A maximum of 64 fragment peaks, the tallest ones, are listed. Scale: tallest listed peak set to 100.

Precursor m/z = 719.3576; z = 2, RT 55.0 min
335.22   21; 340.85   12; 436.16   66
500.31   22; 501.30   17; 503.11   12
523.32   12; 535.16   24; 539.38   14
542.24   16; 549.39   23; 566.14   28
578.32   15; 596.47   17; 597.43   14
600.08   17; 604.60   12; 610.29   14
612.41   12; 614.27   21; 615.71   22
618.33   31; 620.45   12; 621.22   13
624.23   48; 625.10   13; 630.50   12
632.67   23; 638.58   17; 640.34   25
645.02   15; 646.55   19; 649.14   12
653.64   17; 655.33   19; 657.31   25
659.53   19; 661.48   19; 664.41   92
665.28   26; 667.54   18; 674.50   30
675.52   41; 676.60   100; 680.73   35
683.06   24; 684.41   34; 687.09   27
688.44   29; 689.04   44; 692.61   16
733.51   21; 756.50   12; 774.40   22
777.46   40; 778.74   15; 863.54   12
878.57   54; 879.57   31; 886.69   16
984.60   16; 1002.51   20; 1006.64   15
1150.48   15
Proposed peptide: ATDSGQTLEVTSTK
Certainty: confident, 99%
Other candidates: nothing close
PTMs: none
Theoretical neutral mass: 1436.6995 Da
Explained intensity: 27%
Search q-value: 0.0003
Measured neutral mass: 1436.701 Da
Matched peaks:
335.22   21 y3; 340.85   12 n/a; 436.16   66 y4
500.31   22 n/a; 501.30   17 n/a; 503.11   12 n/a
523.32   12 n/a; 535.16   24 n/a; 539.38   14 n/a
542.24   16 b6-H2O; 549.39   23 n/a; 566.14   28 n/a
578.32   15 n/a; 596.47   17 n/a; 597.43   14 n/a
600.08   17 n/a; 604.60   12 n/a; 610.29   14 n/a
612.41   12 n/a; 614.27   21 n/a; 615.71   22 n/a
618.33   31 n/a; 620.45   12 n/a; 621.22   13 n/a
624.23   48 n/a; 625.10   13 n/a; 630.50   12 n/a
632.67   23 n/a; 638.58   17 n/a; 640.34   25 n/a
645.02   15 n/a; 646.55   19 n/a; 649.14   12 n/a
653.64   17 n/a; 655.33   19 n/a; 657.31   25 n/a
659.53   19 n/a; 661.48   19 n/a; 664.41   92 y6
665.28   26 y6 isotope; 667.54   18 n/a; 674.50   30 n/a
675.52   41 n/a; 676.60   100 n/a; 680.73   35 n/a
683.06   24 n/a; 684.41   34 n/a; 687.09   27 n/a
688.44   29 n/a; 689.04   44 n/a; 692.61   16 n/a
733.51   21 n/a; 756.50   12 n/a; 774.40   22 b8
777.46   40 y7; 778.74   15 n/a; 863.54   12 n/a
878.57   54 y8; 879.57   31 y8 isotope; 886.69   16 n/a
984.60   16 n/a; 1002.51   20 b10; 1006.64   15 y9
1150.48   15 y11

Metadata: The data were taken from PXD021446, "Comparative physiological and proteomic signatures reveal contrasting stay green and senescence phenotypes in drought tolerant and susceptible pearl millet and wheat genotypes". Species listed for the study: Triticum aestivum and [Pennisetum] glaucum subsp. monodii. Experimental condition: extract: total protein, SDS-PAGE pre-fractionated, in-gel tryptic digest. Enzyme: trypsin. Instrument: LTQ Orbitrap Elite (fragmentation by CID). Low-resolution MS/MS; allow 0.5 m/z on fragment masses.